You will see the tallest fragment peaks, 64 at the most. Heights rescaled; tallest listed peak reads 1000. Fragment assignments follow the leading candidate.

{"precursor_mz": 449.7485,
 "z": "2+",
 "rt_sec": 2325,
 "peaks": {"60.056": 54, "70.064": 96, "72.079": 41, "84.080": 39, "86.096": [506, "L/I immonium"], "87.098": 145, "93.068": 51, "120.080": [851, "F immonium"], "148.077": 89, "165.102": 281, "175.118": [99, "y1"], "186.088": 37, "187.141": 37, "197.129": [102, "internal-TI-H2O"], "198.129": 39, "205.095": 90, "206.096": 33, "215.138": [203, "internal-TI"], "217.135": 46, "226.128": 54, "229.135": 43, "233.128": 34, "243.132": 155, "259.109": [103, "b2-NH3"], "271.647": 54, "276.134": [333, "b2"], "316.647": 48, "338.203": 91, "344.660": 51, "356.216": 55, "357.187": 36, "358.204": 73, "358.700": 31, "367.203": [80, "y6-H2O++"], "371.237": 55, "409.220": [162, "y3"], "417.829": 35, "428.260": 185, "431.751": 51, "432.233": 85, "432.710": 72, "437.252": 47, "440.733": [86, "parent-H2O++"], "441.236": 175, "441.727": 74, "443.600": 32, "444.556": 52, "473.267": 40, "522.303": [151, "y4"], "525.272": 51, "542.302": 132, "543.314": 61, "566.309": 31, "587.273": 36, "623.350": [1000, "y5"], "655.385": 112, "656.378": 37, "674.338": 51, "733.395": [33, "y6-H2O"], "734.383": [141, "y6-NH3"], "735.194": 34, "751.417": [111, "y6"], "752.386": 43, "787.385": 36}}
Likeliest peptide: FQTIAYR
Match probability: 90%
Chemical formula: C42H63N11O11
Monoisotopic mass: 897.4709 Da
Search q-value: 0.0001
Source protein: Small ribosomal subunit protein uS4 (rpsD, I3R8A8)
Species: Haloferax mediterranei
Observed mass: 897.482 Da
Stretches of unproven order: A5-Y6
Probably co-isolated: ELLNGPVR (2+, m/z 449.26): b2 243.13, b3 356.22, y4 428.26, y5 542.30, y6 655.39

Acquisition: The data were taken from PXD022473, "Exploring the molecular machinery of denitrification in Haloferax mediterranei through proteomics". Source species: Haloferax mediterranei ATCC 33500. Sample conditions: strain: R-4 (ATCC 33500); material: membrane fraction (detergent micelles); genotype: wild type; treatment: anaerobic with 50 mM nitrate (denitrifying); time: 6 days anaerobic incubation; medium: 20% salt water with 0.5% yeast extract; extract: Triton X-100 solubilised membrane proteins; method: reversed-phase peptide LC, positive ESI QTOF, Auto MS/MS. Digestion of the proteins employed trypsin. The data were collected using CID fragmentation.